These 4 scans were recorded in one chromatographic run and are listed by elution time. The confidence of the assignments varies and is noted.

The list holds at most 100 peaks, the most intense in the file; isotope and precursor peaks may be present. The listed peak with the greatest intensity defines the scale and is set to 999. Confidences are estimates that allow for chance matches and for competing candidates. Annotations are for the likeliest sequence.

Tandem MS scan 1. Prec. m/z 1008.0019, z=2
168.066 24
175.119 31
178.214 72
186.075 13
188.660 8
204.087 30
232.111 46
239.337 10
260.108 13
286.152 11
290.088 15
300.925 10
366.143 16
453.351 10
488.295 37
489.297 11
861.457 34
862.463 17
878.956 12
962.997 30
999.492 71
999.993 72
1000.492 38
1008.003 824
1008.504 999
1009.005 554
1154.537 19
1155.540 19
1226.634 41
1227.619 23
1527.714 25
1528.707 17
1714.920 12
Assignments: 175.119 -> y(1) +R, 488.295 -> y(4) +GKQ, 861.457 -> y(7) +PFE, 260.108 -> b(2) +C(+57.02)V, 1154.537 -> b(10), 1527.714 -> b(13) +PFE, 286.152 -> y(2)-NH3, 1226.634 -> y(10)-NH3, 232.111 -> a(2), 999.492 -> p-NH3 2+, 1008.003 -> p 2+, 489.297 -> y(4) iso1, 862.463 -> y(7) iso1, 999.993 -> p-NH3 2+ iso1, 1000.492 -> p-NH3 2+ iso2, 1008.504 -> p 2+ iso1, 1009.005 -> p 2+ iso2, 1155.540 -> b(10) iso1, 1528.707 -> b(13) iso1
Peptide call: C(+57.02)VPVC(+57.02)GVPREPFEGKQR
Assignment confidence: good
Theoretical neutral mass: 2013.9877 Da
Intensity explained: 91%
Protein's organism: Macaca mulatta

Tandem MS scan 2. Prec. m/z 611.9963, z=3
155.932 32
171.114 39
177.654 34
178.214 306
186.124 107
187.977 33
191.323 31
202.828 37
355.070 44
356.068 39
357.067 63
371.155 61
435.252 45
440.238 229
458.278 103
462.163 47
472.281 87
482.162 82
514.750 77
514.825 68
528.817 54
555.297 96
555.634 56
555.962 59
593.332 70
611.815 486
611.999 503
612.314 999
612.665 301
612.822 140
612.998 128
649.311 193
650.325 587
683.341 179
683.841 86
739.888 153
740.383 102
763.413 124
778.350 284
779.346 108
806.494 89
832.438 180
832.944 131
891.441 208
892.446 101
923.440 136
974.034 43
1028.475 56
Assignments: 649.311 -> y(6), 778.350 -> y(7) +E, 891.441 -> y(8) +L, 1028.475 -> y(9) +H, 514.750 -> y(9) 2+, 683.341 -> y(12) 2+ +HSL, 739.888 -> y(13) 2+ +L, 832.438 -> y(15) 2+ +GK, 555.297 -> y(15) 3+, 171.114 -> b(2) +GL, 806.494 -> b(8), 472.281 -> b(9) 2+ +H, 528.817 -> b(10) 2+ +L, 593.332 -> b(11) 2+ +E, 611.999 -> p 3+, 186.124 -> int GK, 555.634 -> y(15) 3+ iso1, 683.841 -> y(12) 2+ iso1, 779.346 -> y(7) iso1, 832.944 -> y(15) 2+ iso1, 892.446 -> y(8) iso1
Peptide call: GLGKLHSLHLEGSC(+57.02)LGR
Assignment confidence: good
Theoretical neutral mass: 1832.9679 Da
Intensity explained: 40%

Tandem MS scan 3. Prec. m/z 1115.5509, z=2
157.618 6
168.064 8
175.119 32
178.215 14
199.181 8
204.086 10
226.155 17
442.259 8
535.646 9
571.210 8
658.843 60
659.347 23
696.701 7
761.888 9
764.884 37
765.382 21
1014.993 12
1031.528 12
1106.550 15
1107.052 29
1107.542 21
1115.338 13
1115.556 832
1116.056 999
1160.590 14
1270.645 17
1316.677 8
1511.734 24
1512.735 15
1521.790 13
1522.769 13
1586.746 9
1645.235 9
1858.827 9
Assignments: 175.119 -> y(1) +R, 1031.528 -> y(8), 1160.590 -> y(9) +E, 1316.677 -> y(10) +R, 658.843 -> y(10) 2+, 764.884 -> y(12) 2+ +PD, 442.259 -> b(5), 1511.734 -> y(12)-NH3, 199.181 -> a(2), 1106.550 -> p-H2O 2+, 1107.052 -> p-NH3 2+, 1115.556 -> p 2+, 659.347 -> y(10) 2+ iso1, 765.382 -> y(12) 2+ iso1, 1116.056 -> p 2+ iso1, 1512.735 -> y(12)-NH3 iso1
Peptide call: IISGAMEPDREYYFGQVVR
Assignment confidence: good
Theoretical neutral mass: 2229.0888 Da
Intensity explained: 91%
Protein's organism: Macaca mulatta

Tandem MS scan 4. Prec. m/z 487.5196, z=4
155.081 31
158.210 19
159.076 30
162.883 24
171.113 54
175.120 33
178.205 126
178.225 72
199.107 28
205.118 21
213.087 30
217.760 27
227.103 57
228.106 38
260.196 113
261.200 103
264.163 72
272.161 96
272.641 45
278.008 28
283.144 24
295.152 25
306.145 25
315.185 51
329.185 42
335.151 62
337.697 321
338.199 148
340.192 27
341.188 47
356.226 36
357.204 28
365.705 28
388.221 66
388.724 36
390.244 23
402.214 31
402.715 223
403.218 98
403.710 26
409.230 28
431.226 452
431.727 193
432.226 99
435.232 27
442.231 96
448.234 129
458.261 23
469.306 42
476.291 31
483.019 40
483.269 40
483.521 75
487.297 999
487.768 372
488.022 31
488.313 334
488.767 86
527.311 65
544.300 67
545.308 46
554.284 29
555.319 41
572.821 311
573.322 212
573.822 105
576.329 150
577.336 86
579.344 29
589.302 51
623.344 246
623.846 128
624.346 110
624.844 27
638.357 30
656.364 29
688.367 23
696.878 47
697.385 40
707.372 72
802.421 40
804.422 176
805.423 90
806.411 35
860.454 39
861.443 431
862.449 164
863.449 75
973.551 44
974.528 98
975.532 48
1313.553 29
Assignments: 175.120 -> y(1) +R, 974.528 -> y(9), 572.821 -> y(11) 2+ +GI, 860.454 -> b(9), 483.019 -> p-H2O 4+, 483.269 -> p-NH3 4+, 483.521 -> p-NH3 4+ iso1, 573.322 -> y(11) 2+ iso1, 573.822 -> y(11) 2+ iso2, 975.532 -> y(9) iso1
Peptide call: SLPSAALYGIPEISSTGKR
Assignment confidence: tentative

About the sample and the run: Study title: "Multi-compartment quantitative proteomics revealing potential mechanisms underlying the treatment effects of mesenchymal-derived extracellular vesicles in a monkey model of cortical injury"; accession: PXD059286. The sample comes from Macaca mulatta. Sample details: material: depleted plasma; health: cortical injury of primary motor cortex; time: 14 days after injury (before second infusion). enzyme=trypsin. Instrument: Orbitrap Fusion Lumos; fragmentation: HCD.